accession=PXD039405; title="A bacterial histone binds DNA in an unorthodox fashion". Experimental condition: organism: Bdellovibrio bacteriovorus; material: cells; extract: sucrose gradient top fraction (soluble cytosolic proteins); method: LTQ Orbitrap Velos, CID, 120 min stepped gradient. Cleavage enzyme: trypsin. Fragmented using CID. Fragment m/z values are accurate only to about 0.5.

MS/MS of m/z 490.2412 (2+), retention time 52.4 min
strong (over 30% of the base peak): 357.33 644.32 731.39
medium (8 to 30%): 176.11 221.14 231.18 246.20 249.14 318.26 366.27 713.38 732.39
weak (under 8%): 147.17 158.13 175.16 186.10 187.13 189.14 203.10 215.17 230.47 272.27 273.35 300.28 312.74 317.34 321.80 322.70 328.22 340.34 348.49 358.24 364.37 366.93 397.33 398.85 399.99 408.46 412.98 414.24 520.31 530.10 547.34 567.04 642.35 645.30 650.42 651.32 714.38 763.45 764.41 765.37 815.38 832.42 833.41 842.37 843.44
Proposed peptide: FTSPDDAVK
Reliability: 0.99
Theoretical neutral mass: 978.4658 Da | Precursor error: +2.1 ppm | Matched intensity: 79% | Cleavages seen: 7 of 8 | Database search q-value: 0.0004 | From protein: Ribose-5-phosphate isomerase (B9G79_09060, A0A1Z3N8A3) | Position in protein: 122-130 | Precursor neutral mass: 978.468 Da | Order not shown by the fragments: none
Peak annotations:
m/z 246.20: y2 +VK
m/z 317.34: y3 +A
m/z 547.34: y5 +DD
m/z 644.32: y6 +P
m/z 731.39: y7 +S
m/z 366.27: y7++
m/z 832.42: y8 +T
m/z 249.14: b2 +FT
m/z 833.41: b8
m/z 713.38: y7-H2O
m/z 357.33: y7-H2O++
m/z 231.18: b2-H2O
m/z 318.26: b3-H2O
m/z 221.14: a2
m/z 732.39: y7 iso1